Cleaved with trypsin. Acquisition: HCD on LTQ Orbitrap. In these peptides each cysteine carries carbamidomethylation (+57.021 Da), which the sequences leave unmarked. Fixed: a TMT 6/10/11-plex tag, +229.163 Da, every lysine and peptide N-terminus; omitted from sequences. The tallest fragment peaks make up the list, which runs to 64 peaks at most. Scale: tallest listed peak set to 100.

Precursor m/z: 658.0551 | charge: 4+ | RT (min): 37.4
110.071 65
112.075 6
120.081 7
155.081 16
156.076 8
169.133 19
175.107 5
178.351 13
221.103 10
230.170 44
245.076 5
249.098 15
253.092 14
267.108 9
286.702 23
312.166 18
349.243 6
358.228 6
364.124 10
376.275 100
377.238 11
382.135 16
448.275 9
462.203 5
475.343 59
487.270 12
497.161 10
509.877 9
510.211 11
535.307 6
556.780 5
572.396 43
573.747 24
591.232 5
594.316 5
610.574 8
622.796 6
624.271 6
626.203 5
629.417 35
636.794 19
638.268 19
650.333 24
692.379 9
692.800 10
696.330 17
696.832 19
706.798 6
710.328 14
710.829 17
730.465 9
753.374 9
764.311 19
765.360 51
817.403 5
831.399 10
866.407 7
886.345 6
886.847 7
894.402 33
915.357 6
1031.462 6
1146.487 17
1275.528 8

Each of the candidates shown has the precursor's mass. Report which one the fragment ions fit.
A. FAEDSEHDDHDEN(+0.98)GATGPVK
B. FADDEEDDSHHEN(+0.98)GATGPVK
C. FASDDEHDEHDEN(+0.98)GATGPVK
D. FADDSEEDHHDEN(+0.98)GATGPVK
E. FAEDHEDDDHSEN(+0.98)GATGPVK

Choice C (FASDDEHDEHDEN(+0.98)GATGPVK). b and y ions that find a matching peak: 16 for A, 13 for B, 22 for C, 18 for D and 13 for E.

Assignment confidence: fairly confident, 95%
Matched peaks: [(110.071, "immonium H"), (120.081, "immonium F"), (155.081, "internal GP"), (230.170, "cleaved tag"), (245.076, "internal DE"), (249.098, "internal EH-H2O"), (253.092, "internal HD"), (267.108, "internal EH"), (286.702, "y3 2+"), (349.243, "a1"), (364.124, "internal DEH-H2O"), (376.275, "y1"), (377.238, "b1"), (382.135, "internal DEH"), (448.275, "b2"), (475.343, "y2"), (497.161, "internal DDEH"), (509.877, "b11 3+"), (510.211, "b11 3+ isotope"), (535.307, "b3"), (572.396, "y3"), (573.747, "b8 2+"), (591.232, "b13 3+"), (629.417, "y4"), (638.268, "b9 2+"), (650.333, "b4"), (706.798, "b10 2+"), (730.465, "y5"), (764.311, "b11 2+"), (765.360, "b5"), (866.407, "a6"), (886.345, "b13 2+"), (886.847, "b13 2+ isotope"), (894.402, "b6"), (1031.462, "b7"), (1146.487, "b8"), (1275.528, "b9")]